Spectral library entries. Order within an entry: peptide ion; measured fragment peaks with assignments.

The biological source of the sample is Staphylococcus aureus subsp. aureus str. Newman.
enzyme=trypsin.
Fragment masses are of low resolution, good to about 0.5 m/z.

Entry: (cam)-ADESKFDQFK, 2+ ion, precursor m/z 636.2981
moz = 199.1; h = 2
moz = 213.1; h = 1
moz = 215.3; h = 1
moz = 216.1; h = 5; label = a_2
moz = 219.2; h = 1
moz = 223.1; h = 1
moz = 226.0; h = 2
moz = 227.2; h = 2
moz = 228.1; h = 1
moz = 230.1; h = 3
moz = 242.2; h = 3
moz = 243.1; h = 2
moz = 244.1; h = 20; label = b_2
moz = 247.2; h = 2
moz = 249.3; h = 1
moz = 258.2; h = 6
moz = 275.2; h = 2
moz = 276.1; h = 4
moz = 277.2; h = 3
moz = 294.2; h = 11; label = y_2
moz = 328.2; h = 3
moz = 332.0; h = 5
moz = 373.2; h = 14; label = b_3
moz = 386.2; h = 5
moz = 390.2; h = 7
moz = 391.2; h = 6
moz = 404.3; h = 17; label = y_3-H2O
moz = 405.2; h = 23; label = y_3-NH3
moz = 415.3; h = 7
moz = 422.3; h = 25; label = y_3
moz = 450.2; h = 8
moz = 460.3; h = 12; label = b_4
moz = 491.2; h = 12
moz = 505.8; h = 48; label = y_8-H2O(2+)
moz = 514.8; h = 21; label = y_8(2+)
moz = 521.2; h = 15
moz = 527.2; h = 22
moz = 537.3; h = 30; label = y_4
moz = 572.5; h = 43; label = y_9(2+)
moz = 576.8; h = 20
moz = 579.1; h = 30
moz = 592.2; h = 17
moz = 613.7; h = 56
moz = 618.5; h = 44
moz = 624.0; h = 16
moz = 627.1; h = 100; label = precursor-H2O(2+)
moz = 627.9; h = 14
moz = 680.8; h = 7
moz = 681.4; h = 10
moz = 684.4; h = 78; label = y_5
moz = 700.6; h = 7
moz = 717.4; h = 11; label = b_6-H2O
moz = 735.4; h = 10; label = b_6
moz = 745.7; h = 6
moz = 746.5; h = 8
moz = 753.5; h = 5
moz = 768.6; h = 7
moz = 804.1; h = 24
moz = 806.8; h = 10
moz = 812.5; h = 32; label = y_6
moz = 821.2; h = 12
moz = 822.1; h = 18
moz = 850.3; h = 69; label = b_7
moz = 868.0; h = 37
moz = 899.5; h = 62; label = y_7
moz = 900.6; h = 12; label = y_7 13C
moz = 903.6; h = 6
moz = 912.6; h = 5
moz = 914.6; h = 5
moz = 978.4; h = 15; label = b_8
moz = 980.6; h = 4
moz = 1010.6; h = 8; label = y_8-H2O
moz = 1011.6; h = 5
moz = 1028.6; h = 41; label = y_8
moz = 1029.6; h = 5; label = y_8 13C
moz = 1033.5; h = 8
moz = 1035.6; h = 5
moz = 1041.7; h = 8
moz = 1076.7; h = 4
moz = 1096.7; h = 3
moz = 1107.6; h = 9; label = b_9-H2O
moz = 1124.8; h = 4
moz = 1125.6; h = 25; label = b_9 or y_9-H2O
moz = 1142.9; h = 4
moz = 1143.8; h = 12
moz = 1153.6; h = 3
moz = 1199.7; h = 1
Probability: 0.85

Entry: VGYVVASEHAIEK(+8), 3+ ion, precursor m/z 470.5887
moz = 136.1; h = 1
moz = 137.2; h = 1
moz = 155.2; h = 1
moz = 157.1; h = 4; label = b_2
moz = 172.1; h = 2
moz = 217.1; h = 6
moz = 225.5; h = 2
moz = 235.2; h = 1
moz = 242.2; h = 2
moz = 245.1; h = 3
moz = 263.2; h = 1
moz = 275.1; h = 1
moz = 298.9; h = 2
moz = 320.2; h = 7; label = b_3
moz = 391.2; h = 5
moz = 393.3; h = 4
moz = 411.1; h = 6; label = y_7(2+)
moz = 418.5; h = 11; label = y_11(3+)
moz = 430.9; h = 6
moz = 446.8; h = 12; label = y_8(2+)
moz = 448.6; h = 8
moz = 454.4; h = 12
moz = 458.5; h = 10
moz = 461.2; h = 26
moz = 483.2; h = 4
moz = 496.3; h = 38; label = y_9(2+)
moz = 507.0; h = 4
moz = 517.2; h = 2
moz = 518.1; h = 3
moz = 545.8; h = 31; label = y_10(2+)
moz = 564.6; h = 6
moz = 565.5; h = 6
moz = 574.2; h = 6
moz = 574.9; h = 5
moz = 582.9; h = 49
moz = 596.5; h = 6
moz = 605.5; h = 8; label = y_5
moz = 627.4; h = 89; label = y_11(2+)
moz = 630.7; h = 6
moz = 631.4; h = 3
moz = 639.5; h = 39
moz = 648.8; h = 2
moz = 655.9; h = 100; label = y_12(2+)
moz = 694.8; h = 2
moz = 703.4; h = 3
moz = 705.6; h = 2
moz = 706.6; h = 1
moz = 793.2; h = 1
moz = 813.4; h = 2
moz = 821.6; h = 2; label = y_7
moz = 892.5; h = 2; label = y_8
moz = 896.5; h = 1
Probability: 0.99